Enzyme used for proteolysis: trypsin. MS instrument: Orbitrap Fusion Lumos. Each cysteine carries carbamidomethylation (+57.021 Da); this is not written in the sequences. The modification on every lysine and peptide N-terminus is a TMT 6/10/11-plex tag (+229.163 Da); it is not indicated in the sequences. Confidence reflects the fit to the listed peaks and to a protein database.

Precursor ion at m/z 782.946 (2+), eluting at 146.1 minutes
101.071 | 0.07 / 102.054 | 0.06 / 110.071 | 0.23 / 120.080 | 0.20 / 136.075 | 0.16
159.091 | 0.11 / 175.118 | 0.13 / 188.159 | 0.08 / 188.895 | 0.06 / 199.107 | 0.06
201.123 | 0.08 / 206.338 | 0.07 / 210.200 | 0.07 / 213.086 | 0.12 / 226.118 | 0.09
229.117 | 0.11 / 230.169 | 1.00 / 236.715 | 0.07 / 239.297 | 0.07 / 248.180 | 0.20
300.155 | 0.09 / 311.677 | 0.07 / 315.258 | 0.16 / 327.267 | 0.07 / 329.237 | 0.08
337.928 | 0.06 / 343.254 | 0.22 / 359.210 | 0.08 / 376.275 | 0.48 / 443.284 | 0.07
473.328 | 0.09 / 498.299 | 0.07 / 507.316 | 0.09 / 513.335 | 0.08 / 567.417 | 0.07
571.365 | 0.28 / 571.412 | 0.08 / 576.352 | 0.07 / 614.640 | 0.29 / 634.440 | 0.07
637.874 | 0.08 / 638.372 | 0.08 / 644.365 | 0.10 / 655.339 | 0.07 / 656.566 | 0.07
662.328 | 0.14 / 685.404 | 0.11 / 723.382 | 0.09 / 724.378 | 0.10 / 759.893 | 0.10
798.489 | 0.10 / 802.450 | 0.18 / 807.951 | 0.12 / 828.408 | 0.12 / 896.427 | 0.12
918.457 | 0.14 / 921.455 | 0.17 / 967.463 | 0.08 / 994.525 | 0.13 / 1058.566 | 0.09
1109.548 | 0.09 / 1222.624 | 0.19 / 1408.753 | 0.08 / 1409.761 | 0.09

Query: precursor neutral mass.
(m/z − 1.00728) × 2 = 1563.877 Da.

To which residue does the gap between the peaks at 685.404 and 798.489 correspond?
The gap is 113.085, which matches leucine or isoleucine (L/I), residue mass 113.084.

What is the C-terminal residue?
Residue: lysine (K).

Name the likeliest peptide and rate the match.
ILDNLMEMK
Confidence: 99%

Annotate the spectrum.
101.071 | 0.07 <n/a> / 102.054 | 0.06 <imm E> / 110.071 | 0.23 <n/a> / 120.080 | 0.20 <n/a> / 136.075 | 0.16 <n/a>
159.091 | 0.11 <n/a> / 175.118 | 0.13 <n/a> / 188.159 | 0.08 <n/a> / 188.895 | 0.06 <n/a> / 199.107 | 0.06 <n/a>
201.123 | 0.08 <n/a> / 206.338 | 0.07 <n/a> / 210.200 | 0.07 <n/a> / 213.086 | 0.12 <n/a> / 226.118 | 0.09 <n/a>
229.117 | 0.11 <n/a> / 230.169 | 1.00 <cleaved tag> / 236.715 | 0.07 <n/a> / 239.297 | 0.07 <n/a> / 248.180 | 0.20 <n/a>
300.155 | 0.09 <n/a> / 311.677 | 0.07 <n/a> / 315.258 | 0.16 <a1> / 327.267 | 0.07 <n/a> / 329.237 | 0.08 <n/a>
337.928 | 0.06 <n/a> / 343.254 | 0.22 <b1> / 359.210 | 0.08 <n/a> / 376.275 | 0.48 <y1> / 443.284 | 0.07 <n/a>
473.328 | 0.09 <n/a> / 498.299 | 0.07 <n/a> / 507.316 | 0.09 <y2> / 513.335 | 0.08 <n/a> / 567.417 | 0.07 <n/a>
571.365 | 0.28 <b3> / 571.412 | 0.08 <n/a> / 576.352 | 0.07 <n/a> / 614.640 | 0.29 <n/a> / 634.440 | 0.07 <n/a>
637.874 | 0.08 <n/a> / 638.372 | 0.08 <n/a> / 644.365 | 0.10 <n/a> / 655.339 | 0.07 <n/a> / 656.566 | 0.07 <n/a>
662.328 | 0.14 <n/a> / 685.404 | 0.11 <b4> / 723.382 | 0.09 <n/a> / 724.378 | 0.10 <n/a> / 759.893 | 0.10 <n/a>
798.489 | 0.10 <b5> / 802.450 | 0.18 <n/a> / 807.951 | 0.12 <n/a> / 828.408 | 0.12 <n/a> / 896.427 | 0.12 <n/a>
918.457 | 0.14 <n/a> / 921.455 | 0.17 <n/a> / 967.463 | 0.08 <n/a> / 994.525 | 0.13 <y6> / 1058.566 | 0.09 <b7>
1109.548 | 0.09 <y7> / 1222.624 | 0.19 <y8> / 1408.753 | 0.08 <n/a> / 1409.761 | 0.09 <n/a>

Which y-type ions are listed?
y1, y2, y6, y7 and y8.

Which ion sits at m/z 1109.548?
The ion observed at m/z 1109.548 is y7. It represents the last 7 residues (DNLMEMK), charge 1+.

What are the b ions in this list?
b1, b3, b4, b5 and b7.